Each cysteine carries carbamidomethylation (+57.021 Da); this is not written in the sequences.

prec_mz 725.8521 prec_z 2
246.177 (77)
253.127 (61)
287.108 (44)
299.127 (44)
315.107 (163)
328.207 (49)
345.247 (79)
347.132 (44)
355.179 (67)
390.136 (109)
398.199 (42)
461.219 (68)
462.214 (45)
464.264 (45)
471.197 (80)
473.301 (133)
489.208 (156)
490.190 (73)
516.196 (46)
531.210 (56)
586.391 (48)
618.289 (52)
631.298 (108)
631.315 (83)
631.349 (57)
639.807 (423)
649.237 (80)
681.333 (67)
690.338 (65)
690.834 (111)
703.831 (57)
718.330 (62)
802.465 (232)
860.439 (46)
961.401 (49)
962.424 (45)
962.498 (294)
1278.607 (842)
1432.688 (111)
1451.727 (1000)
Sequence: ATCGVCSELQVVK [secure, 99%]
Modifications: only the fixed ones
Formula: C59H103N17O21S2
Theoretical neutral mass: 1449.6956 Da
Error: -4.1 ppm
Share of listed intensity explained: 57%
Neutral mass: 1449.690 Da
Order not fixed by the main ion series: C3-G4, S7-E8, V12-K13
Peak assignments: 246.177 y2, 315.107 b3-H2O, 345.247 y3, 390.136 b4, 471.197 b5-H2O, 473.301 y4, 489.208 b5, 490.190 int(CSEL), 586.391 y5, 631.298 y11-NH3++, 639.807 y11++, 649.237 b6, 681.333 y12-H2O++, 690.338 y12++, 802.465 y7, 962.498 y8, 1278.607 y11

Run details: Proteins were proteolysed with trypsin.